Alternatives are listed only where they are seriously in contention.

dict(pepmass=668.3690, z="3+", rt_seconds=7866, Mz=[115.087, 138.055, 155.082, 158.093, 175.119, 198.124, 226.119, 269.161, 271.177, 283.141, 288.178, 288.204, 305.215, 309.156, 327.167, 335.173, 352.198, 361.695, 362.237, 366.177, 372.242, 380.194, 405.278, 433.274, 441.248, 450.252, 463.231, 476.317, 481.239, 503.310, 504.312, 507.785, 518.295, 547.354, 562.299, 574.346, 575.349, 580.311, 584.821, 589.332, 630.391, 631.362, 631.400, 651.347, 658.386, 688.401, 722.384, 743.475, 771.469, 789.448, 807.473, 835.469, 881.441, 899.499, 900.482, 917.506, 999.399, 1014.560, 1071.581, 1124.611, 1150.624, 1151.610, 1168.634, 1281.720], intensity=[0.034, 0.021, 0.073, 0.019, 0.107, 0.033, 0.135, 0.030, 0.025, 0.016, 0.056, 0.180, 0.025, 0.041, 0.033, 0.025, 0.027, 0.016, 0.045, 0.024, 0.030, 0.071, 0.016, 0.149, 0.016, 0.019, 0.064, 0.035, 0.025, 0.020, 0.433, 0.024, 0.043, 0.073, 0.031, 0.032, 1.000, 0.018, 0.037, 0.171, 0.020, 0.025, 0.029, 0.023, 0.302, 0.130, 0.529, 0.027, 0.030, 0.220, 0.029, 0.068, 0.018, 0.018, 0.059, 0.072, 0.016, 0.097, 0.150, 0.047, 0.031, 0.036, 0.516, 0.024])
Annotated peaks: 175.119 -> y1, 288.204 -> y2, 518.295 -> y4, 589.332 -> y5, 688.401 -> y6, 789.448 -> y7, 917.506 -> y8, 1014.560 -> y9, 507.785 -> y9++, 1071.581 -> y10, 1168.634 -> y11, 584.821 -> y11++, 1281.720 -> y12, 362.237 -> b1, 433.274 -> b2, 504.312 -> b3, 575.349 -> b4, 722.384 -> b5, 835.469 -> b6, 158.093 -> y1-NH3, 271.177 -> y2-NH3, 899.499 -> y8-H2O, 900.482 -> y8-NH3, 450.252 -> y8-H2O++, 1150.624 -> y11-H2O, 1151.610 -> y11-NH3, 658.386 -> b5-CH4SO, 771.469 -> b6-CH4SO, 405.278 -> a2, 476.317 -> a3, 547.354 -> a4, 807.473 -> a6, 155.082 -> internal PG, 198.124 -> internal PQ-CO, 226.119 -> internal PQ, 283.141 -> internal GPQ, 309.156 -> internal PQT-H2O, 327.167 -> internal PQT, 380.194 -> internal PGPQ, 481.239 -> internal PGPQT, 580.311 -> internal PGPQTV, 305.215 -> whole tag
Peptide call: (tmtpro)-GAAAM(ox)IPGPQTVATEIR (confidence 99%)
Modified residues: a TMTpro tag on the N-terminus and oxidation on M5
Formula: C80[13C]7H148N22[15N]2O27S
Mass error: +0.5 ppm
Share of listed intensity explained: 89%
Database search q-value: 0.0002
Protein's organism: Mus musculus
Order taken from the database: T14-E15

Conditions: Taxonomy: Mus musculus. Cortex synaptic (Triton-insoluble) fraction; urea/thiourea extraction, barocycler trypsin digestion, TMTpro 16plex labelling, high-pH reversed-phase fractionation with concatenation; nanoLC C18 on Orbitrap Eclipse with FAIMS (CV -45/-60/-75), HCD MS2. Sample conditions: strain: Ts65Dn x B6C3F1 offspring; material: cerebral cortex synaptic fraction; extract: Triton-insoluble synaptic fraction. Cleavage enzyme: trypsin.